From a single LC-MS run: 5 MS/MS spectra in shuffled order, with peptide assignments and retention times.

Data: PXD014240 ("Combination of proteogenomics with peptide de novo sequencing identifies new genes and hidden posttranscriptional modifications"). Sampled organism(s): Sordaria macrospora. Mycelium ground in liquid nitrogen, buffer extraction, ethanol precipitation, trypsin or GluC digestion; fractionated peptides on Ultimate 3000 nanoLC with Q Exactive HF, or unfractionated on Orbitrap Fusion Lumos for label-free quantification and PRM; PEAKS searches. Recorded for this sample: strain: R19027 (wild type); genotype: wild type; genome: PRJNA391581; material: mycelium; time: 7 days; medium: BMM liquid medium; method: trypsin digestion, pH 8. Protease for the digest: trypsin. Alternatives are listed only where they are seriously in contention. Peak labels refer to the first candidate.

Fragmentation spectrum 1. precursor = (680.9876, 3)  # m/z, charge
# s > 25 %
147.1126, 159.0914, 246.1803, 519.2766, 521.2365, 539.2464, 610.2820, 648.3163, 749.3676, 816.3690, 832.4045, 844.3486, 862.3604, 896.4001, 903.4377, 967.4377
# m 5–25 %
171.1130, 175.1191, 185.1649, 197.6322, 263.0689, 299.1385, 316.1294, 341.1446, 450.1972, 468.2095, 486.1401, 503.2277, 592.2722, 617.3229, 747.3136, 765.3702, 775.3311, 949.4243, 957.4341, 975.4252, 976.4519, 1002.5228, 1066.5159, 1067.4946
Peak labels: 967.44 y9, 844.35 b8-H2O, 749.37 y7, 903.44 y9-CH4SO, 862.36 b8, 896.40 y8, 648.32 y6, 246.18 y2, 519.28 y5, 147.11 y1, 832.40 y8-CH4SO, 957.43 b9-H2O, 185.16 a2, 1066.52 y10, 949.42 y9-H2O, 775.33 b7, 263.07 internal DM(ox), 171.11 internal VA
Top candidate: VLDM(ox)QDGSIVAM(ox)TETGDVK
P(correct): 0.99
Elution time: 53.5 minutes

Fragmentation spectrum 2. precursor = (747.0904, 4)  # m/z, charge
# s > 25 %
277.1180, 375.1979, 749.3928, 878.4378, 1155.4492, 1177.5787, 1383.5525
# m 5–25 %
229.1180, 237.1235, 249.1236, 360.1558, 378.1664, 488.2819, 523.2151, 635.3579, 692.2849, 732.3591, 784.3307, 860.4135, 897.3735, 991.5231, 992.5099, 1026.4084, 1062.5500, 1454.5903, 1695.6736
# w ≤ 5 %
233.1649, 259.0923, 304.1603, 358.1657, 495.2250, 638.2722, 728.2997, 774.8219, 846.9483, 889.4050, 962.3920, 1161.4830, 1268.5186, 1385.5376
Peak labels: 878.44 y7, 749.39 y6, 375.20 y3, 1177.58 y10, 277.12 b2, 488.28 y4, 249.12 a2, 378.17 b3, 991.52 y8, 635.36 y5, 360.16 b3-H2O, 860.41 y7-H2O, 523.22 b4-H2O, 1062.55 y9, 1695.67 b15, 732.36 y6-NH3, 229.12 internal VE, 358.17 y3-NH3, 304.16 y2, 638.27 b5, 259.09 internal EE, 962.39 b17(2+), 774.82 b14-H2O(2+)
Top candidate: FETYPGMGHSAC(cam)VEELDAIENFLAER
P(correct): 0.99
Elution time: 91.9 minutes

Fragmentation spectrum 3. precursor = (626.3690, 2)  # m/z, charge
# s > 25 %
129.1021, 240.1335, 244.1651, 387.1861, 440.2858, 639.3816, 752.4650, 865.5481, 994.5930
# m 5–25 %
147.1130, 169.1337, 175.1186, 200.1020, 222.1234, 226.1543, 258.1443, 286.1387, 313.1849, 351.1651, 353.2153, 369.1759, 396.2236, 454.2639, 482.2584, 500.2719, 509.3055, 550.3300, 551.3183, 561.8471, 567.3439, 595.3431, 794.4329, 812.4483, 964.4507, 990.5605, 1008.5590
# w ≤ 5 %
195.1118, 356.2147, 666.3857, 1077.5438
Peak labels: 244.17 y2, 129.10 y1-H2O, 440.29 y4-H2O, 226.15 b2, 551.32 internal PSGPLV, 454.26 b9(2+), 147.11 y1, 794.43 b8, 990.56 b10-H2O, 1008.56 b10, 313.18 b3
Top candidate: KPSGPLVDLTPK
P(correct): 0.99
Elution time: 22.0 minutes

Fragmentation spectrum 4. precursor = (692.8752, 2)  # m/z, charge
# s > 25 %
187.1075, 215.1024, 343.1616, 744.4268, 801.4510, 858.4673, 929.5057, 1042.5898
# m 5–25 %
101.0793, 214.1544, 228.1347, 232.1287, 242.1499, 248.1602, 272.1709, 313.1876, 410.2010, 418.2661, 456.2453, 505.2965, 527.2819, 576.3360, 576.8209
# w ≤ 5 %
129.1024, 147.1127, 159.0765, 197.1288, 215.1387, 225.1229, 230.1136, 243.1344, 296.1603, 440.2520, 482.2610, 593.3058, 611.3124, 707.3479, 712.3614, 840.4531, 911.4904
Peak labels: 858.47 y10, 929.51 y11, 343.16 b3, 187.11 a2, 215.10 b2, 1042.59 y12, 744.43 y8, 801.45 y9, 456.25 b4, 505.30 y5, 576.34 y6, 418.27 y4, 214.15 internal QL-CO, 242.15 internal QL, 527.28 b5, 228.13 internal VQ, 248.16 y2, 313.19 internal QLA, 576.82 y13-H2O(2+), 197.13 internal LT-H2O, 129.10 y1-H2O, 911.49 y11-H2O, 147.11 y1, 215.14 internal LT, 159.08 internal AS, 840.45 y10-H2O, 230.11 internal AAS
Top candidate: DVQLAGGPAASGLTK
P(correct): 0.99
Elution time: 43.4 minutes

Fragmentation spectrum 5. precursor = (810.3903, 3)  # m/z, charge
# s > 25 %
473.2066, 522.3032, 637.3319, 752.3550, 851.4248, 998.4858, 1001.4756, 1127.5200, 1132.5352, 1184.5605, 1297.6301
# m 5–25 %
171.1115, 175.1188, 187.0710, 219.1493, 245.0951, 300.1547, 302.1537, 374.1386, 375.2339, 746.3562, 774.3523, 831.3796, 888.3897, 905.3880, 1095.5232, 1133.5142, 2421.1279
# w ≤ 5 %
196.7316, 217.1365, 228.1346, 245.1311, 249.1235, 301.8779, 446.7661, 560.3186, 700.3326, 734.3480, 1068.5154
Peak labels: 752.36 y6, 1184.56 y10, 851.42 y7, 998.49 y8, 1001.48 b10, 637.33 y5, 522.30 y4, 1297.63 y11, 473.21 internal VPM(ox)E, 1127.52 y9, 1132.54 b11, 175.12 y1, 888.39 b9, 374.14 internal PM(ox)E, 245.10 internal PM(ox), 187.07 internal GE, 171.11 internal GL, 302.15 internal MGL, 375.23 y3, 300.15 internal LGE, 831.38 b8, 1068.52 b11-CH4SO, 700.33 b7, 217.14 internal LM-CO, 734.35 y6-H2O, 228.13 b3, 245.13 internal LM, 249.12 internal FT
Top candidate: AGVPM(ox)EVMGLMLGEFVDDFTVR
P(correct): 0.95
Elution time: 122.5 minutes